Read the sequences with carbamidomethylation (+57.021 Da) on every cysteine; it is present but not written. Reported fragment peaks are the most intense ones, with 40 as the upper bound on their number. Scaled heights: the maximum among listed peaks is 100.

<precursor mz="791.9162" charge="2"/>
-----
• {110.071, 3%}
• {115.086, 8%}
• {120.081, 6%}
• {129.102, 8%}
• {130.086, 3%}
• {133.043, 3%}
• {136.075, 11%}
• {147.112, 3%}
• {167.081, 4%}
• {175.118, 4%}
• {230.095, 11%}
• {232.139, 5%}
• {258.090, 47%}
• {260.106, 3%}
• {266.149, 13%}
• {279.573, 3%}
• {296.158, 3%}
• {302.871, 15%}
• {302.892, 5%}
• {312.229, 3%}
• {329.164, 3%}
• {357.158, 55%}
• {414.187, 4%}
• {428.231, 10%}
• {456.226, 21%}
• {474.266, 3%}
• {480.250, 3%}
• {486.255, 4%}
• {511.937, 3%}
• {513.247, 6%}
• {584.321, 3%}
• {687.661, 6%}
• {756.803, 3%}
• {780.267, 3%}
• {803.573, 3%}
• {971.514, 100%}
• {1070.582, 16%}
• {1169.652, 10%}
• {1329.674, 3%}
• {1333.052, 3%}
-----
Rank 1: GVPCVVPGTLEIEGR (prob. 0.99)
Molecular formula: C68H115N19O22S
Error: -0.4 ppm
Intensity explained: 56%
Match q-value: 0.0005
Taxon: Mus musculus
Observed mass: 1581.818 Da
Residues whose order the peaks leave open: G1-P3, P7-E11, I12-E13
What each peak is:
129.10 → a2
133.04 → imm C(cam)
175.12 → y1
232.14 → y2
357.16 → int VPC
456.23 → int VPCV
474.27 → y4
486.26 → y9(2+)
513.25 → b5
971.51 → y9
1070.58 → y10
1169.65 → y11
1329.67 → y12

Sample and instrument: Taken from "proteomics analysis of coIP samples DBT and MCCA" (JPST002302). Species: Mus musculus. Sample details: genotype: wild type; treatment: IgG control pull-down. Protein digestion was performed with trypsin. MS instrument: Q Exactive | fragmentation: HCD.